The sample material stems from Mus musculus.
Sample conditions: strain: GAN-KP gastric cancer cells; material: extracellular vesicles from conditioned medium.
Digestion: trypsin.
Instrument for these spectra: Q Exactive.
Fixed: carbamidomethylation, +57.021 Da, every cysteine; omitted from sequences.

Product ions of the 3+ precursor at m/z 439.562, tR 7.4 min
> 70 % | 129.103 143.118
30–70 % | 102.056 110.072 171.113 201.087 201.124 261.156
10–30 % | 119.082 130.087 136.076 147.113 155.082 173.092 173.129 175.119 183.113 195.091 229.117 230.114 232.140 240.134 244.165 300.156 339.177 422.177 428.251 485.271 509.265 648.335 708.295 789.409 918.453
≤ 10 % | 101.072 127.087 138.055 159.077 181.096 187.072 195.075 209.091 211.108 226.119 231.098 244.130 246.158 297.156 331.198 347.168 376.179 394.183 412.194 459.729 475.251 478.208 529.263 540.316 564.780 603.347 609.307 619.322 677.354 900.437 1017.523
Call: VAEVEGEKVDNK [almost certain, 99%]
Formula: C55H93N15O22
Explained intensity: 43%
Backbone bonds with an ion: 10 of 11
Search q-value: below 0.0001
Protein: Mitochondrial proton/calcium exchanger protein (Letm1, Q9Z2I0)
Taxon: Mus musculus
Neutral mass: 1315.664 Da
Explained peaks: y_1 +K at 147.113, y_2 +N at 261.156, y_3 +D at 376.179, y_4 +V at 475.251, y_5 +K at 603.347, y_7 +GE at 789.409, y_8 +E at 918.453, y_8++ at 459.729, y_9 +V at 1017.523, y_9++ at 509.265, y_11++ +AE at 609.307, b_2 +VA at 171.113, b_3 +E at 300.156, y_1-H2O at 129.103, y_1-NH3 at 130.087, y_2-NH3 at 244.130, y_8-H2O at 900.437, y_10-H2O++ at 564.780, a_2 at 143.118, imm E at 102.056